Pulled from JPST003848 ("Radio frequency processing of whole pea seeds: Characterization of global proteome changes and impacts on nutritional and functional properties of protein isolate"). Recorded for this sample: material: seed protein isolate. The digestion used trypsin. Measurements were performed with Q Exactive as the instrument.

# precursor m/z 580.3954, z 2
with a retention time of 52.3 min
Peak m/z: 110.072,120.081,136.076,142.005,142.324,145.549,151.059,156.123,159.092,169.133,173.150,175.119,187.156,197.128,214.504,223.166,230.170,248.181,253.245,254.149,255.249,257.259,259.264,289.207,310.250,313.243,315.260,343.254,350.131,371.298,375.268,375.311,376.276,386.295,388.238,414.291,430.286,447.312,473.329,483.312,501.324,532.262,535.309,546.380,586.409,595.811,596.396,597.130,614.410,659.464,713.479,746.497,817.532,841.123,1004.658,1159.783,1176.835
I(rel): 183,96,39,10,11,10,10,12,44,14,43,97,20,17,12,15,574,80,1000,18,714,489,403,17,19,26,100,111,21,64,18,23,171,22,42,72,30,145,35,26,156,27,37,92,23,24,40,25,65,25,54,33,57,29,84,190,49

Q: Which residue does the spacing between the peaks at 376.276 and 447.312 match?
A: It works out to 71.036, which fits alanine (A) (residue mass 71.037).

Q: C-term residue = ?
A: That is lysine (K).

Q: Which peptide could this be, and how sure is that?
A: {"[TMT6plex]-LASIVAK[TMT6plex]": "99%"}

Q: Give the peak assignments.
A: 376.276 -> y1; 447.312 -> y2; 546.380 -> y3; 659.464 -> y4; 746.497 -> y5; 817.532 -> y6; 343.254 -> b1; 414.291 -> b2; 501.324 -> b3; 614.410 -> b4; 713.479 -> b5; 430.286 -> y2-NH3; 483.312 -> b3-H2O; 596.396 -> b4-H2O; 315.260 -> a1; 386.295 -> a2; 473.329 -> a3; 586.409 -> a4; 1159.783 -> parent; 230.170 -> cleaved tag

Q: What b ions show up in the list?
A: b1, b2, b3, b4 and b5.